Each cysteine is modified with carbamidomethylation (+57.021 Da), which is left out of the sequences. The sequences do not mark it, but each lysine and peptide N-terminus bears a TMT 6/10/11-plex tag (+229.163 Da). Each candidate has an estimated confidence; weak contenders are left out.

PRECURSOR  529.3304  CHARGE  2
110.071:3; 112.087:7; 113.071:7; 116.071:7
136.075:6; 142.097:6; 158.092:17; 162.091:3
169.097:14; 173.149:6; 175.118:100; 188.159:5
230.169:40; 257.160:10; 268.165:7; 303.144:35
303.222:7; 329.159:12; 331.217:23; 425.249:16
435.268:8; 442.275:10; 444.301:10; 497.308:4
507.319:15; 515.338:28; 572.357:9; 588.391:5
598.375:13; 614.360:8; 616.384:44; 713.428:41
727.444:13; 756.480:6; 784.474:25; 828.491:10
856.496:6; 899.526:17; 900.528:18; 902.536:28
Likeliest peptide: TLATPAVR [0.99]
Mods: only the fixed ones
Formula: C44[13C]4H85N12[15N]O13
Error: -3.0 ppm
Bond coverage: 6 of 7
Source protein: Lipoamide acyltransferase component of branched-chain alpha-keto acid dehydrogenase complex, mitochondrial (Dbt, P53395)
Measured neutral mass: 1056.646 Da
Residues the ladder does not order: P5-A6
Peak labels:
110.071:3 ?; 112.087:7 imm. R-NH3; 113.071:7 ?; 116.071:7 ?
136.075:6 ?; 142.097:6 ?; 158.092:17 y1-NH3; 162.091:3 ?
169.097:14 int(PA); 173.149:6 ?; 175.118:100 y1; 188.159:5 ?
230.169:40 intact tag; 257.160:10 y2-NH3; 268.165:7 int(PAV); 303.144:35 ?
303.222:7 a1; 329.159:12 ?; 331.217:23 b1; 425.249:16 y4-NH3
435.268:8 ?; 442.275:10 y4; 444.301:10 b2; 497.308:4 ?
507.319:15 ?; 515.338:28 b3; 572.357:9 ?; 588.391:5 a4
598.375:13 b4-H2O; 614.360:8 y6; 616.384:44 b4; 713.428:41 ?
727.444:13 y7; 756.480:6 a6; 784.474:25 b6; 828.491:10 ?
856.496:6 ?; 899.526:17 ?; 900.528:18 ?; 902.536:28 ?

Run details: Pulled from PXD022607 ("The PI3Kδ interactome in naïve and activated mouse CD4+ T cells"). Taxonomy: Mus musculus. Conditions of this sample: material: CD4+ T cell blasts; extract: streptavidin affinity purification; mixed: p110δ-AviTag vs control pull-down, unstimulated vs TCR-stimulated. The sample was digested using trypsin. MS/MS on Q Exactive Plus, fragmentation by HCD.